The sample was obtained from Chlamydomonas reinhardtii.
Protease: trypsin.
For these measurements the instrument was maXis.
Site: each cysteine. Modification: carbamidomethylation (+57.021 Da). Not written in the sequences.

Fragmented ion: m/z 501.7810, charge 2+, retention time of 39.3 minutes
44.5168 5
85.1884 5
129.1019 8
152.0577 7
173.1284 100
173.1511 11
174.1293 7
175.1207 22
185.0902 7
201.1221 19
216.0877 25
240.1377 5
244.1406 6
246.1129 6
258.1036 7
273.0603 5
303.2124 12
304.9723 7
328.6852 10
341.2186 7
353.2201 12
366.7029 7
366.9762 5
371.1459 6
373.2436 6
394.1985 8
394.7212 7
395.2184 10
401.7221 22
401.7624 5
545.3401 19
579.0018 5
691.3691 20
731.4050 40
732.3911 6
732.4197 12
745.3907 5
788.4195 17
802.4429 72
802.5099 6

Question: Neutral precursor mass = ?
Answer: 1001.547 Da, calculated as (m/z − 1.00728) × 2.

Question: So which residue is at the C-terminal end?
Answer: R, that is, arginine.

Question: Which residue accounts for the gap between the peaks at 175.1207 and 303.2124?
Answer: gap=128.0917; residue=lysine (K); residue mass=128.0950

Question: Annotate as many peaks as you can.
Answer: a2 173.1284, y1 175.1207, b2 201.1221, y2 303.2124, y5-H2O^2 328.6852, y7^2 401.7221, y4 545.3401, y6 731.4050, y7 802.4429

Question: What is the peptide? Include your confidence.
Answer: SIAGELEKR
Confidence: secure

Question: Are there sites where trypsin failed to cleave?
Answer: 1 (after K8).

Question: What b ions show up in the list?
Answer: b2.

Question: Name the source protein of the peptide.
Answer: Uncharacterized protein (CHLRE_06g259100v5, A0A2K3DMK6), residues 443 to 451.

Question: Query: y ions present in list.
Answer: y1, y2, y4, y6 and y7.